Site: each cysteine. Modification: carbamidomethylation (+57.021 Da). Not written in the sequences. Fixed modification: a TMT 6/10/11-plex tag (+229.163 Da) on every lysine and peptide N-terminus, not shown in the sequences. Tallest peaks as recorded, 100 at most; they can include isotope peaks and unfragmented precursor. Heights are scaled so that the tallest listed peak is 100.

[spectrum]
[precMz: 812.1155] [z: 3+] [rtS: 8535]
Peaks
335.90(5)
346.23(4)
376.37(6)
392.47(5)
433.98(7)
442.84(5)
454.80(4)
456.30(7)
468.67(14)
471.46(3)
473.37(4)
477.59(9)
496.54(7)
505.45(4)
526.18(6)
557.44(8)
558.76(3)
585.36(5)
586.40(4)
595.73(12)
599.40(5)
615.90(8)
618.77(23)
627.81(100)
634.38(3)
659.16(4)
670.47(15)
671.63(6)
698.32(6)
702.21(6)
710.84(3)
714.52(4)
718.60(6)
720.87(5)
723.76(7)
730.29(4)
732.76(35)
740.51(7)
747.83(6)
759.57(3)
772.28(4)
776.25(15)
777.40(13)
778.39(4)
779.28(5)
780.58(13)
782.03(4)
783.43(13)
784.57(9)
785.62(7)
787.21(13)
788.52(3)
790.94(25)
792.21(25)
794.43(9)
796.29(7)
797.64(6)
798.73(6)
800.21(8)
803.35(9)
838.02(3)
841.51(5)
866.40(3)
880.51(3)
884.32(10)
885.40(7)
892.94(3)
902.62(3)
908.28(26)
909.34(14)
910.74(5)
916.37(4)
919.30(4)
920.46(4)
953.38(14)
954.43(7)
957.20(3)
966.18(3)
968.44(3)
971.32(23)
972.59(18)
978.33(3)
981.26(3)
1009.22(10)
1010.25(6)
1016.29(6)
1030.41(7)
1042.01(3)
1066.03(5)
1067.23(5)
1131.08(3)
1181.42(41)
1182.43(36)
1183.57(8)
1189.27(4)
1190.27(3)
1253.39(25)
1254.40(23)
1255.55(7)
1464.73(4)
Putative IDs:
- IQQALTSPLPM(+15.99)TPILEGSHR (prob. 0.99)
Modified residues: oxidation on M11 | Elemental formula: C104[13C]4H181N28[15N]O32S | Monoisotopic mass: 2433.3253 Da | From protein: Phosphatase and actin regulator 4 (PHACTR4, Q8IZ21) | Position in protein: 421-440 | Taxon: Homo sapiens | Measured neutral mass: 2433.325 Da
Interpreted peaks: y8 at 908.28, y9 at 1009.22, y11 at 1253.39, y11^2 at 627.81, y13^2 at 732.76, y14^2 at 776.25, b5 at 783.43, b6 at 884.32, b7 at 971.32, b9 at 1181.42, b7-H2O at 953.38, b13-H2O^2 at 803.35, y11-NH3^2 or y11-H2O^2 at 618.77, y8 13C at 909.34, y9 13C at 1010.25, b9 13C at 1182.43, y11 13C at 1254.40

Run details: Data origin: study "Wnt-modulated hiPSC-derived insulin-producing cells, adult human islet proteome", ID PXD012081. Derived from Homo sapiens. Conditions of this sample: run type: fraction series; material: hiPSC-derived pancreatic endocrine cells and adult pancreatic islets (mixed in TMT pool); extract: basic pH reversed-phase peptide fraction. Digestion was done with trypsin. MS/MS on Orbitrap Fusion, fragmentation by CID. Low-resolution MS/MS; allow 0.5 m/z on fragment masses.